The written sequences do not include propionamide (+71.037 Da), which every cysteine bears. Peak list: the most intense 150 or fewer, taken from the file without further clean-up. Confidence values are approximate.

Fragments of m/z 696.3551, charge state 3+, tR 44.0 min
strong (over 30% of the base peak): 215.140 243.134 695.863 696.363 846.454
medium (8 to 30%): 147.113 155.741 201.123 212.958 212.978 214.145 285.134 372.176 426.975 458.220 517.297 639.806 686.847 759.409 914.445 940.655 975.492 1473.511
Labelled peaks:
m/z 147.113: y(1)
m/z 215.140: a(2)
m/z 243.134: b(2)
m/z 372.176: b(3)
m/z 517.297: y(4)
m/z 846.454: y(7)
m/z 914.445: y(15)-NH3^2+
m/z 975.492: y(8)
Suggested sequence: IEELKQENQETLDQLEK
How sure: fairly high, 90%
Modified residues: none
Elemental formula: C88H147N23O35
Monoisotopic mass: 2086.0430 Da
Precursor mass error: +0.2 ppm
Intensity explained: 40%
Bond coverage: 6 of 16
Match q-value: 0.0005
From protein: Golgin A2 (GOLGA2, A0A3Q1LTM9)
Order not fixed by the main ion series: I1-E2, L4-Q9, T11-D13, Q14-E16

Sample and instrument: The analysed material came from Bos taurus. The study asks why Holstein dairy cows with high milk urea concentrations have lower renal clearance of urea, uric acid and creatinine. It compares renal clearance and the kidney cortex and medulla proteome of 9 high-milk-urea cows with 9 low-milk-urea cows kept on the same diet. Conditions of this sample: strain: German Holstein; material: kidney cortex and medulla; medium: total mixed ration, 15% crude protein. Cleaved with trypsin. Instrument | Q Exactive HF.